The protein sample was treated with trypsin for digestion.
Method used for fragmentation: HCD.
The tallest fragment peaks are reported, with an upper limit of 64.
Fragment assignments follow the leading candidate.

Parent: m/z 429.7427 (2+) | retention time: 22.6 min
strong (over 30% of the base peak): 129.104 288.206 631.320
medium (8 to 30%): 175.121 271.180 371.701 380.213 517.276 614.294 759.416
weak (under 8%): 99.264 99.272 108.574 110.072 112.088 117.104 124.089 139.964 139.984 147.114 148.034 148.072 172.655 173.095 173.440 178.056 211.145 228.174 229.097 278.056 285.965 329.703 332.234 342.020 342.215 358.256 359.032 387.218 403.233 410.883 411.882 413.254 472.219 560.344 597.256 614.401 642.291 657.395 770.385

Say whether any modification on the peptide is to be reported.
The answer is no.

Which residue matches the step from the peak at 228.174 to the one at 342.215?
The difference is 114.041, which corresponds to asparagine (N), residue mass 114.043.

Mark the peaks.
immonium R-NH3	112.088
y_1	175.121
b_2-NH3	211.145
b_2	228.174
internal NN	229.097
y_2-NH3	271.180
y_2	288.206
b_3	342.215
y_6-NH3^2	371.701
y_6^2	380.213
y_3	403.233
internal KNND	472.219
y_4	517.276
y_5-NH3	614.294
y_5	631.320
y_6	759.416

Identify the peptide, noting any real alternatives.
VKNNDLR 99%

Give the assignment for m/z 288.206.
At m/z 288.206 the ion is y_2, which denotes the last 2 residues (LR), charge 1+.

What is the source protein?
Ribosome-binding protein 1 (RRBP1, Q9P2E9), residues 1015 to 1021.

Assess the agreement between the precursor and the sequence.
Error -1.2 ppm vs. calculated m/z 429.7432.

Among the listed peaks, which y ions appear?
y1, y2, y3, y4, y5 and y6.